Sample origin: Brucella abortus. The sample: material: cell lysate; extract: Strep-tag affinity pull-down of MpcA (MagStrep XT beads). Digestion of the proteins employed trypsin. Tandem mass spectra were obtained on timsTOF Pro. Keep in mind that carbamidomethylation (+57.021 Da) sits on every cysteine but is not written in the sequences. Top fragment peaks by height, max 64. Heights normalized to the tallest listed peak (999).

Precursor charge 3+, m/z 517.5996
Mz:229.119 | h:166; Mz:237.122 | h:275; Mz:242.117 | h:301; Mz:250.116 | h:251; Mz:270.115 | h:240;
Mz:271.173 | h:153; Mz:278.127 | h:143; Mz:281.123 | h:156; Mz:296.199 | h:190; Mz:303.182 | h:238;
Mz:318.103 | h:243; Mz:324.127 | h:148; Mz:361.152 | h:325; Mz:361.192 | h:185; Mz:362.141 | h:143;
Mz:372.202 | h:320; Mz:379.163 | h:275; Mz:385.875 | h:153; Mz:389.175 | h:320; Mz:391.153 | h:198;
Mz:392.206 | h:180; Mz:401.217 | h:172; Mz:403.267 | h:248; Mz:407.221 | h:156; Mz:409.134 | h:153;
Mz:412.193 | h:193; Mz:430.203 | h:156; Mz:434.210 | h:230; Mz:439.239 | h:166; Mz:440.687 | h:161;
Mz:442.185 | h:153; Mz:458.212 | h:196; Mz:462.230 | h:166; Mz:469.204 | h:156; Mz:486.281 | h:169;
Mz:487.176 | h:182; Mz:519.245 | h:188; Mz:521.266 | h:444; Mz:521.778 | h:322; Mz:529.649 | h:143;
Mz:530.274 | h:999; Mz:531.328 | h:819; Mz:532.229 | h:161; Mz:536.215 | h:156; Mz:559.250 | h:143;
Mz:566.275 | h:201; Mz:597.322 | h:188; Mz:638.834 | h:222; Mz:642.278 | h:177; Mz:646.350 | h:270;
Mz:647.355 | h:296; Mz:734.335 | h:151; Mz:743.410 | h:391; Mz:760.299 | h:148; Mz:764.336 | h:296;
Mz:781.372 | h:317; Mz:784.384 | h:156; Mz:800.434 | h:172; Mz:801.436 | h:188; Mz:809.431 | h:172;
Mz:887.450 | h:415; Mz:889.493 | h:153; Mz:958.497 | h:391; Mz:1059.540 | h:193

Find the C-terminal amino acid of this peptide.
Lysine (K).

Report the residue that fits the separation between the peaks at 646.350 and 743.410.
The interval measures 97.060 and matches proline (P), residue mass 97.053.

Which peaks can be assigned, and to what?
{"y(4)": 403.267, "y(6)": 531.328, "y(7)": 646.350, "y(8)": 743.410, "y(8)++": 372.202, "y(9)": 800.434, "y(10)": 887.450, "y(11)": 958.497, "y(12)": 1059.540, "y(12)++": 530.274, "b(3)": 379.163, "y(9)-NH3++": 392.206, "y(12)-H2O++": 521.266, "b(3)-H2O": 361.152, "b(3)-NH3": 362.141, "b(7)-NH3": 734.335, "a(2)": 250.116, "int. PDGAAG": 469.204}

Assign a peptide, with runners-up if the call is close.
NYTITASGPDGAAGKK
Assignment confidence: very strong
Other possibilities: nothing close

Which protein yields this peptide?
Choloylglycine hydrolase family protein (BruAb1_1463, Q57C43), residues 71 to 86.

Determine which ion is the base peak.
Ion: y(12)++. m/z: 530.274. Corresponds to the last 12 residues (TASGPDGAAGKK), charge 2+.

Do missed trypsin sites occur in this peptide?
missed=1; after K15.